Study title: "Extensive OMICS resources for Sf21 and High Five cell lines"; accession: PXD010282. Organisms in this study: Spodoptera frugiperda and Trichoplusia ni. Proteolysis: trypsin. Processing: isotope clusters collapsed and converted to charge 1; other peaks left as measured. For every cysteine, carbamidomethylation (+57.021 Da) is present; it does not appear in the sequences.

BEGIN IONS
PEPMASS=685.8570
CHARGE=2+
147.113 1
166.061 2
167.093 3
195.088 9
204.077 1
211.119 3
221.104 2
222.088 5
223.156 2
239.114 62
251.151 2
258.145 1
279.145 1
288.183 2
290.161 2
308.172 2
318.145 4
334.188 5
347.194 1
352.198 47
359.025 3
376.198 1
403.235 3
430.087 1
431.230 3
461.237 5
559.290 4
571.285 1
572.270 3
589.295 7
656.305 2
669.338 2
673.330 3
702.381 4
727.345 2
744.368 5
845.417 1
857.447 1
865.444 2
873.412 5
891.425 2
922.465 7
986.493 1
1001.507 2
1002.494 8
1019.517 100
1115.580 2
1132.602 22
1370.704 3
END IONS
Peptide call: THLPGYIQNAEK (0.99)
Calculated mass: 1369.6990 Da; Error: +0.3 ppm; Bonds covered: 9 of 11; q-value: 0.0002; Taxon: Trichoplusia ni; Measured neutral mass: 1369.699 Da; Order not fixed by the main ion series: T1-H2, A10-E11
Peak labels:
1019.517 → y9
239.114 → b2
352.198 → b3
1132.602 → y10
1002.494 → y9-NH3
922.465 → y8
589.295 → y5
334.188 → b3-H2O
461.237 → y4
559.290 → int(PGYIQ)
318.145 → int(PGY)
702.381 → y6
1370.704 → p
572.270 → y5-NH3
211.119 → a2
431.230 → int(LPGY)
673.330 → int(PGYIQN)
865.444 → y7
251.151 → int(HL)
221.104 → b2-H2O
1115.580 → y10-NH3
1001.507 → y9-H2O
669.338 → b6
223.156 → int(HL-CO)
147.113 → y1
571.285 → y5-H2O
258.145 → y2-H2O
347.194 → y3